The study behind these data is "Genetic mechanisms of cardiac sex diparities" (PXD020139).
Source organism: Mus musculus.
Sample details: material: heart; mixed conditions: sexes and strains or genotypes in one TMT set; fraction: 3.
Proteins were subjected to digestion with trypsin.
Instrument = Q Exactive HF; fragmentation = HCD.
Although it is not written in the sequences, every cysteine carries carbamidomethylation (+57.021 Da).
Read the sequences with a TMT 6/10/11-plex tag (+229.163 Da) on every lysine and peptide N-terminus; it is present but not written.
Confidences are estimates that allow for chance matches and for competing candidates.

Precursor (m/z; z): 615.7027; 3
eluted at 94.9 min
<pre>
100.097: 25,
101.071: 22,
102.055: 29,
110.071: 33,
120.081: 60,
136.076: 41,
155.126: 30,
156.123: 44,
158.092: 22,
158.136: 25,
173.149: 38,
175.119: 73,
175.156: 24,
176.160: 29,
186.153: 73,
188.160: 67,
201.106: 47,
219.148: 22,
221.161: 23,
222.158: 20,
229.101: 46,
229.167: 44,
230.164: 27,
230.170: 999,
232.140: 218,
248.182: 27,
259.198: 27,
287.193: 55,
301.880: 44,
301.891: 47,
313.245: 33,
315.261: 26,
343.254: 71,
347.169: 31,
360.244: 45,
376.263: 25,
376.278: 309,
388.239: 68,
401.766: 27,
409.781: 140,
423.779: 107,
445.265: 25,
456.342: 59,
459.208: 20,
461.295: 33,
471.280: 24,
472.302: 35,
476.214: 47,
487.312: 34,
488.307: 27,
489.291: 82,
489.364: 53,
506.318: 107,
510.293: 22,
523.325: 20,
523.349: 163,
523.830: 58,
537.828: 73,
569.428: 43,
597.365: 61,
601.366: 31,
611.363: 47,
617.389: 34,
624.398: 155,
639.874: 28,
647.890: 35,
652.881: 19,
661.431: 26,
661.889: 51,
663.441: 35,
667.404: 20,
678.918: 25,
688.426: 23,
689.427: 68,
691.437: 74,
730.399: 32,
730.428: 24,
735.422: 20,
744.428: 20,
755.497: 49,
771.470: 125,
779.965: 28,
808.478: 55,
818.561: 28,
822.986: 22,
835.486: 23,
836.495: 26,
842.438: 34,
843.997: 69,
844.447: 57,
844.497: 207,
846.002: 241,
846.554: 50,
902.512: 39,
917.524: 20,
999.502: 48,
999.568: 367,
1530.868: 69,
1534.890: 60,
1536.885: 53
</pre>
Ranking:
#1 GTTKPMFTFK	near certain, 99%
Mods: only the fixed ones | Calculated monoisotopic mass: 1844.0839 Da | Share of listed intensity explained: 48% | Observed mass: 1844.086 Da | Order taken from the database: none
Explained peaks: 230.170 = whole tag, 999.568 = y_6, 376.278 = y_1, 523.349 = y_2, 624.398 = y_3, 771.470 = y_4, 506.318 = y_2-17, 423.779 = b_4^2+, 489.291 = b_3, 537.828 = b_6^2+, 388.239 = b_2, 120.081 = imm(F), 287.193 = b_1, 661.889 = b_8^2+, 846.554 = b_4, 611.363 = b_7^2+, 360.244 = a_2, 902.512 = y_5, 472.302 = b_5^2+, 461.295 = a_3, 779.965 = y_9^2+, 818.561 = a_4, 259.198 = a_1, 678.918 = y_7^2+, 471.280 = b_3-18, 735.422 = b_9^2+, 652.881 = b_8-18^2+